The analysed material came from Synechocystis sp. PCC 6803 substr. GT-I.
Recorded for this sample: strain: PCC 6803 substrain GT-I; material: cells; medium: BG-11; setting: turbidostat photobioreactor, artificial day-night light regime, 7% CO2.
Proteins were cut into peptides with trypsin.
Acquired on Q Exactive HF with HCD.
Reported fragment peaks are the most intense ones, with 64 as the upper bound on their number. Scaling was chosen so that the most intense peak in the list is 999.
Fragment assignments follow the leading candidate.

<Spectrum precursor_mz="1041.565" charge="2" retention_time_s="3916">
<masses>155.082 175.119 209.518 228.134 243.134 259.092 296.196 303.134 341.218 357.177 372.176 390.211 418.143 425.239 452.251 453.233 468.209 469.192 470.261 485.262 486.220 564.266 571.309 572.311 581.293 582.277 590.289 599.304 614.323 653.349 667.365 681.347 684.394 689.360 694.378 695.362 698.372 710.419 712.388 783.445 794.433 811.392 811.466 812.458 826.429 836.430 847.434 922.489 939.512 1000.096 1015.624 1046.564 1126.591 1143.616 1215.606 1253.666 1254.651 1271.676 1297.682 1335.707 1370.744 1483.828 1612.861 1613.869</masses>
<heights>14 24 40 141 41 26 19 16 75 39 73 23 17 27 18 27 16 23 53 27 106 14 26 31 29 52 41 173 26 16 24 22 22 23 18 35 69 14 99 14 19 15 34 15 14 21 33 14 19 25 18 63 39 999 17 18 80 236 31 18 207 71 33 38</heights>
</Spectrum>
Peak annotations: {"y1 +R": 175.119, "y3 +NT": 390.211, "y5 +AE": 590.289, "y6 +V": 689.360, "y7 +F": 836.430, "y9 +PL": 1046.564, "y10 +P": 1143.616, "y10(2+)": 572.311, "y11 +Q": 1271.676, "y12 +V": 1370.744, "y13 +I": 1483.828, "y14 +E": 1612.861, "b2 +IN": 228.134, "b3 +L": 341.218, "b4 +E": 470.261, "b5 +E": 599.304, "b6 +I": 712.388, "b8 +VQ": 939.512, "y10-NH3": 1126.591, "y11-H2O": 1253.666, "y11-NH3": 1254.651, "b4-H2O": 452.251, "b4-NH3": 453.233, "b5-H2O": 581.293, "b5-NH3": 582.277, "b6-H2O": 694.378, "b6-NH3": 695.362, "b7-NH3": 794.433, "b8-NH3": 922.489, "a5": 571.309, "a6": 684.394, "int LE": 243.134, "int EE": 259.092, "int NLE": 357.177, "int LEE": 372.176, "int LEEI": 485.262, "int NLEE": 486.220, "y14 M+1": 1613.869}
Peptide call: INLEEIVQPPLFVAENTR [0.98]
Elemental formula: C94H152N24O29
Matched intensity: 84%
Species: Synechocystis sp.
Observed mass: 2081.115 Da
Order not shown by the fragments: I1-N2, P10-L11, A14-E15, N16-T17